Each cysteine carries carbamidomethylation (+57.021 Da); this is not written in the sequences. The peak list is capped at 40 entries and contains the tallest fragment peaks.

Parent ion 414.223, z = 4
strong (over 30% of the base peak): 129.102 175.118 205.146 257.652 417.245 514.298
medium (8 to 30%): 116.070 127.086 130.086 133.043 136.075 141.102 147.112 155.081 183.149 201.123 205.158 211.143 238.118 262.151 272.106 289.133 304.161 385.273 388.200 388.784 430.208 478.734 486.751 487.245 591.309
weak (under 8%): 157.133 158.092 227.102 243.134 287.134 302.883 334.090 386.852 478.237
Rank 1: CKVNNKDLPAPIER [confident]
Formula: C70H120N22O22S | Calculated monoisotopic mass: 1652.8668 Da | Intensity explained: 57% | Precursor neutral mass: 1652.863 Da
Ions assigned:
a1 133.043
y1-NH3 158.092
y1 175.118
LP-CO internal 183.149
LP internal 211.143
IE internal 243.134
y4++ 257.652
b2-NH3 272.106
y2-NH3 287.134
b2 289.133
y2 304.161
b3 388.200
y3 417.245
b7++ 430.208
b8-NH3++ 478.237
b8++ 486.751
y4 514.298

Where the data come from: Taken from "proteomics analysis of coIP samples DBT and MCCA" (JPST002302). The sample was taken from Mus musculus. The peptides come from proteins digested with trypsin. Spectra from Q Exactive, fragmentation method HCD.